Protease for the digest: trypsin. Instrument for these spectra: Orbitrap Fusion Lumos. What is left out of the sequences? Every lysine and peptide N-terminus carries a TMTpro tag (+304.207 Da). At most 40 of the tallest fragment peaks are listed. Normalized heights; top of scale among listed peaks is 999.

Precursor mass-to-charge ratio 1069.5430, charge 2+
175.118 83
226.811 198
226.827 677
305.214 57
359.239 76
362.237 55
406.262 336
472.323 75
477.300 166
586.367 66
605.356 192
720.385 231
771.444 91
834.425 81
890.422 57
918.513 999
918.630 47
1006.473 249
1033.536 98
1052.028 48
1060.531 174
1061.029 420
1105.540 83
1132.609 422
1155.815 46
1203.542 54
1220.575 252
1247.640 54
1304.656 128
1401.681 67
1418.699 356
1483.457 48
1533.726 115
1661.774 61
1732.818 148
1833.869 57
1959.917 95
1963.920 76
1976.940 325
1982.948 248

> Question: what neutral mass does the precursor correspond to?
The neutral mass is 2137.071 Da, from (m/z − 1.00728) × 2.

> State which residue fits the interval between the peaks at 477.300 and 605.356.
Subtraction gives 128.056, which matches the residue mass of glutamine (Q) (128.059).

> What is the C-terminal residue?
R (arginine).

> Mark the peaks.
- 175.118: y1 +R
- 359.239: y3 +IA
- 472.323: y4 +L
- 586.367: y5 +N
- 771.444: y7 +GQ
- 918.513: y8 +F
- 1033.536: y9 +D
- 1132.609: y10 +V
- 1247.640: y11 +D
- 1304.656: y12 +G
- 1418.699: y13 +N
- 1533.726: y14 +D
- 1661.774: y15 +Q
- 1732.818: y16 +A
- 406.262: b1 +T
- 477.300: b2 +A
- 605.356: b3 +Q
- 720.385: b4 +D
- 834.425: b5 +N
- 1006.473: b7 +GD
- 1105.540: b8 +V
- 1220.575: b9 +D
- 1401.681: y13-17
- 1203.542: b9-17
- 1060.531: precursor-18^2+
- 1061.029: precursor-17^2+
- 305.214: tag ion

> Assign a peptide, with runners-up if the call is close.
TAQDNGDVDFGQNLIAR, high, 99%